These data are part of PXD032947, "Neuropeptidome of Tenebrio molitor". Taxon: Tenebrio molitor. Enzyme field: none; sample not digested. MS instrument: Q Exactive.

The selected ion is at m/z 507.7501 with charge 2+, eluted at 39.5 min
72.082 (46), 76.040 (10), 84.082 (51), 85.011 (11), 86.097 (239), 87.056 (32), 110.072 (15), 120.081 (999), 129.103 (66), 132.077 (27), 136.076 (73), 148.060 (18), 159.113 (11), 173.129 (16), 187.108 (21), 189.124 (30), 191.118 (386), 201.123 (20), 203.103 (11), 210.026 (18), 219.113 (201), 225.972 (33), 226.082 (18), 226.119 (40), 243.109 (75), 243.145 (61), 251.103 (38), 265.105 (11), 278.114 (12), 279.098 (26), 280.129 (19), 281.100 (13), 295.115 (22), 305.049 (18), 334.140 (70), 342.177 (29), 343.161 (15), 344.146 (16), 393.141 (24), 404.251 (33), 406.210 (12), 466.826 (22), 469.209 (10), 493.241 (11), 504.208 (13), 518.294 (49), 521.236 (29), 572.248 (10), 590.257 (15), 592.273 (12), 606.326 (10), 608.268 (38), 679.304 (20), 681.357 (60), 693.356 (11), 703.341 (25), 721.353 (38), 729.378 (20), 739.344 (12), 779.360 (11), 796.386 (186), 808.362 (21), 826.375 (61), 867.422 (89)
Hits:
1) FADYNKSLG (0.99)
Chemical formula: C46H67N11O15 | Precursor error: +3.8 ppm | Share of listed intensity explained: 78% | Bonds covered: 8 of 8 | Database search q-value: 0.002 | Protein's organism: Tenebrio molitor | Precursor neutral mass: 1013.486 Da | Order taken from the database: none
Fragment annotation:
76.040 → y1
84.082 → Imm-K-NH3
86.097 → Imm-L/I
87.056 → Imm-N
120.081 → Imm-F
136.076 → Imm-Y
173.129 → internal SL-CO
189.124 → y2
191.118 → a2
201.123 → internal SL
219.113 → b2
243.145 → internal NK
251.103 → internal DY-CO
278.114 → internal YN
279.098 → internal DY
334.140 → b3
393.141 → internal DYN
404.251 → y4
406.210 → internal YNK
493.241 → internal YNKS
518.294 → y5
521.236 → internal DYNK
681.357 → y6
739.344 → b6
779.360 → y7-NH3
796.386 → y7
808.362 → b7-H2O
826.375 → b7
867.422 → y8